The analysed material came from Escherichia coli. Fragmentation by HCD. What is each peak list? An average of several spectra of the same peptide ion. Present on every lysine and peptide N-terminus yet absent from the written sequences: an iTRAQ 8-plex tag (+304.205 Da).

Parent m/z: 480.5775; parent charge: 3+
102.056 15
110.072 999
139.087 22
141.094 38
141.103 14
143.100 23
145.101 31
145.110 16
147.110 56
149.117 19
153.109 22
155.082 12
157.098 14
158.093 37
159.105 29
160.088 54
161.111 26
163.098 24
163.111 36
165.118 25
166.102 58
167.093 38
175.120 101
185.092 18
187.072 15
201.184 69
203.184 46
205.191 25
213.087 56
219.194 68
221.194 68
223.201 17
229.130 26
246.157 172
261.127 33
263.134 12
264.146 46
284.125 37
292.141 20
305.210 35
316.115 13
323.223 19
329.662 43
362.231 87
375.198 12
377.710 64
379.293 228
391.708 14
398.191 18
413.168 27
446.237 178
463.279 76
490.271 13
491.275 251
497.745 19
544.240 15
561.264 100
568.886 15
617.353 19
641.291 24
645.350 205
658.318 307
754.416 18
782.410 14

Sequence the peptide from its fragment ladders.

Neutral precursor mass: 1438.711 Da, from m/z 480.5775 at charge 3+.

y series from the C-terminal end, starting value H2O + H+ (19.018):
y1 175.120: +156.102 = R
y2 246.157: +71.037 = A
y3 375.198: +129.041 = E
y4 446.237: +71.039 = A
y5 561.264: +115.027 = D
y6 658.318: +97.054 = P
The last y ion falls 781.40 short of MH+, which corresponds to an open gap

b-ion ladder, read starting at the N-terminus, from a single proton (1.007):
b1 362.231: +361.224 = G with the terminal +304.21
b2 491.275: +129.044 = E
b4 645.350: +154.075 = a gap, perhaps G + P
b5 782.410: +137.060 = H

So far the sequence reads GE<gap 154.075>HPDAEAR, with masses in place of the unread parts.

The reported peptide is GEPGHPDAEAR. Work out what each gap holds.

154.075 Da is PG, whose residues add up to 154.074.
The peptide's calculated mass is 1438.711 Da.

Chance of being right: 99%
Peak annotations:
102.056	E immonium
110.072	H immonium
155.082	internal PG
158.093	y1-NH3
175.120	y1
185.092	internal PD-CO
187.072	internal DA
213.087	internal PD
229.130	y2-NH3
246.157	y2
284.125	internal EPG
292.141	internal PGH
305.210	cleaved tag
316.115	internal DAE
329.662	y6^2+
362.231	b1
375.198	y3
391.708	b5^2+
398.191	y7^2+
413.168	internal PDAE
446.237	y4
463.279	a2
491.275	b2
497.745	b7^2+
544.240	y5-NH3
561.264	y5
617.353	a4
641.291	y6-NH3
645.350	b4
658.318	y6
754.416	a5
782.410	b5